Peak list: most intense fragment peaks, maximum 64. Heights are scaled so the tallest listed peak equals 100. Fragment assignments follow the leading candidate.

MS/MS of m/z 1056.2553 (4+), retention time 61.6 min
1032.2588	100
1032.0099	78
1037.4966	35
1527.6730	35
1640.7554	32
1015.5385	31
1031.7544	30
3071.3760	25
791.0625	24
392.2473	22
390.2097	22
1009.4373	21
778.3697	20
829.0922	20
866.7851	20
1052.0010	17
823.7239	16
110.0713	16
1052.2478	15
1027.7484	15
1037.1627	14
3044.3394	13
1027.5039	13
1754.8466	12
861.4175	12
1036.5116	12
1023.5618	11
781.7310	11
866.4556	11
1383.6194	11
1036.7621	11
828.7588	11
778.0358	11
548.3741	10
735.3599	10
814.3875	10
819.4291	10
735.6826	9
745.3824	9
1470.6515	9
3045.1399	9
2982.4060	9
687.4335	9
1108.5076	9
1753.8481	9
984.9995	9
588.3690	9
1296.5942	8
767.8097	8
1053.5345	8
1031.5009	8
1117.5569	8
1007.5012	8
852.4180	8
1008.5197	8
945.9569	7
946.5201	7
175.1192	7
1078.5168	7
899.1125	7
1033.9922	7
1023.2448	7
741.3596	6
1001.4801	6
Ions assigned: 110.0713 is immonium H, 175.1192 is y1, 390.2097 is y3, 392.2473 is b1, 588.3690 is b3, 687.4335 is b4, 778.0358 is b19(3+), 778.3697 is b19(3+)+i, 823.7239 is b20(3+), 861.4175 is b21(3+), 899.1125 is b22(3+), 945.9569 is y18(2+), 946.5201 is b7, 984.9995 is b17-H3PO4(2+), 1001.4801 is y19-NH3(2+), 1009.4373 is y9, 1015.5385 is b8-H3PO4, 1031.7544 is parent-H3PO4(4+), 1032.0099 is parent-H3PO4(4+)+i, 1032.2588 is parent-H3PO4(4+)+2i, 1033.9922 is b17(2+), 1037.1627 is y29(3+), 1037.4966 is y29(3+)+i, 1052.0010 is parent-NH3(4+), 1052.2478 is parent-NH3(4+)+i, 1053.5345 is b18-H3PO4(2+), 1078.5168 is y20(2+), 1108.5076 is y10, 1117.5569 is b19-H3PO4(2+), 1296.5942 is y12, 1383.6194 is y13, 1470.6515 is y14, 1527.6730 is y15, 1640.7554 is y16, 1753.8481 is y17, 1754.8466 is y17+i
Rank 1: (+304.21)-SPVVSGDS(+79.97)PRGDVAQTEHQHLLGSSSTVGSC(+57.02)SLDNTR 0.95
Mods: a TMTpro tag on the N-terminus, phosphorylation on S8 and carbamidomethylation on C31; Elemental formula: C163[13C]7H279N52[15N]2O67PS; Theoretical neutral mass: 4220.9718 Da; Mass error: +4.8 ppm; Bonds covered: 17 of 36; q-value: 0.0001; Source protein: Lateral signaling target protein 2 homolog (Zfyve28, Q6ZPK7); Residues: 679-715; Measured neutral mass: 4220.992 Da; Residues whose order the peaks leave open: P2-V3, S5-D7, P9-E17, H18-Q19, S26-T27, G29-D34, N35-T36

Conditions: Organism: Mus musculus. Sample details: material: whole brain; time: postnatal day 21; extract: phosphopeptide immunoaffinity enrichment. Protease for the digest: trypsin. Measured on Orbitrap Fusion (HCD).